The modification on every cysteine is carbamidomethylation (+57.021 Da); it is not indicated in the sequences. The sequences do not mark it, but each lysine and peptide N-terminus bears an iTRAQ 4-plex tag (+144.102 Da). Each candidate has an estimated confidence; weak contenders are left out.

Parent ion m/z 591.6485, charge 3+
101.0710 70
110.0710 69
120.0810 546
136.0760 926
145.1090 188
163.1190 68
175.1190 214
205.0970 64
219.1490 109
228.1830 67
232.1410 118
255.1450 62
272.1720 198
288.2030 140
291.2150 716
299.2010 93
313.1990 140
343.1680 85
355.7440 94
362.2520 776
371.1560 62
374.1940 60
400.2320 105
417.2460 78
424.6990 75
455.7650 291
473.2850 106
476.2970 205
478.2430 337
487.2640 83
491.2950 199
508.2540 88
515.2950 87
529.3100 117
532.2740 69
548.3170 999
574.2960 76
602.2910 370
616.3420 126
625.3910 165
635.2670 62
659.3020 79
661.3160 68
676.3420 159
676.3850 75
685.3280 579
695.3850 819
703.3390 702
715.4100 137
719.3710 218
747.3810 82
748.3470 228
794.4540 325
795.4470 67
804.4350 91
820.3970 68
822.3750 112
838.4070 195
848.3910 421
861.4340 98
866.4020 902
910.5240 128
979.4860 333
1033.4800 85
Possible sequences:
- SPASDTYIVFGEAK - 0.99
Elemental formula: C75[13C]6H125N17[15N]2O25 | Calculated monoisotopic mass: 1771.9236 Da | Share of listed intensity explained: 67% | Bond coverage: 12 of 13 | Protein: Nascent polypeptide-associated complex subunit alpha (Naca, Q60817) | Observed mass: 1771.924 Da
Identified fragments: y1+ 291.2150, y2+ 362.2520, y3+ 491.2950, y4+ 548.3170, y5+ 695.3850, y6+ 794.4540, b1+ 232.1410, b3+ 400.2320, b4+ 487.2640, b5+ 602.2910, b6+ 703.3390, b7+ 866.4020, b8+ 979.4860, y3-H2O+ 473.2850, b6-H2O+ 685.3280, b7-H2O+ 848.3910, a5+ 574.2960, a7+ 838.4070, int. FG 205.0970, int. PASD 371.1560, int. PASDTY 635.2670, imm(F) 120.0810, imm(Y) 136.0760, intact tag 145.1090

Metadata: The sample under study is from Mus musculus. Conditions of this sample: material: sperm; itraq mix: Cmtm4 knockout and wild type. Proteins were subjected to digestion with trypsin. Instrument for these spectra: Q Exactive.